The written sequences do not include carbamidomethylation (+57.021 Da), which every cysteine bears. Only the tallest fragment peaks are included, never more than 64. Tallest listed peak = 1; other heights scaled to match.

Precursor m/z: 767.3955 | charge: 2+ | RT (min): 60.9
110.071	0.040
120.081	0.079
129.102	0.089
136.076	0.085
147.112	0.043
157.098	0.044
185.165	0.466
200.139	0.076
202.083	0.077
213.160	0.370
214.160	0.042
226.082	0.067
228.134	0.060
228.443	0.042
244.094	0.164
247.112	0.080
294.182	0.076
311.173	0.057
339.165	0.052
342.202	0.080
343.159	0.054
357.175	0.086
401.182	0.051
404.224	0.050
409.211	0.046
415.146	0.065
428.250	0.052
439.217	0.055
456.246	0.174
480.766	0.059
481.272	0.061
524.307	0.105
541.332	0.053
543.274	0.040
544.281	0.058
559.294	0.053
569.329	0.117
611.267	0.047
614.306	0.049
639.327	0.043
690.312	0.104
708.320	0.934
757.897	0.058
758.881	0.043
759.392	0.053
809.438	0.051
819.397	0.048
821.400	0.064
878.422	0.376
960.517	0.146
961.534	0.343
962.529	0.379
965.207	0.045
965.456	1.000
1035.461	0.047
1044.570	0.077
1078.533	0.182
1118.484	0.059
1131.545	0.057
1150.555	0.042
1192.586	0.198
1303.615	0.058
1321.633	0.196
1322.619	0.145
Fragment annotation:
* 147.112 = y1
* 294.182 = y2
* 409.211 = y3
* 611.267 = y5
* 708.320 = y6
* 821.400 = y7
* 878.422 = y8
* 965.456 = y9
* 1078.533 = y10
* 1192.586 = y11
* 1321.633 = y12
* 213.160 = b2
* 342.202 = b3
* 456.246 = b4
* 569.329 = b5
* 129.102 = y1-H2O
* 690.312 = y6-H2O
* 1303.615 = y12-H2O
* 439.217 = b4-NH3
* 639.327 = b6-NH3
* 809.438 = b8-NH3
* 185.165 = a2
* 428.250 = a4
* 541.332 = a5
* 758.881 = prec-NH3²⁺
* 200.139 = internal NI-CO
* 226.082 = internal EN-H2O
* 228.134 = internal NI
* 244.094 = internal EN
* 339.165 = internal ENI-H2O
* 343.159 = internal VEN
* 357.175 = internal ENI
* 415.146 = internal PSDD
* 120.081 = Imm-F
Top hit: LVENISGLPSDDFK
Probability correct: 99%
Elemental formula: C68H108N16O24 | Precursor mass error: +2.7 ppm | Bond coverage: 11 of 13 | Cleavage: one end was not made by the enzyme | Order taken from the database: L1-V2, S10-D11

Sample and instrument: The biological source of the sample is Rattus norvegicus. The peptides result from digestion with trypsin. These are HCD spectra acquired on Orbitrap Fusion.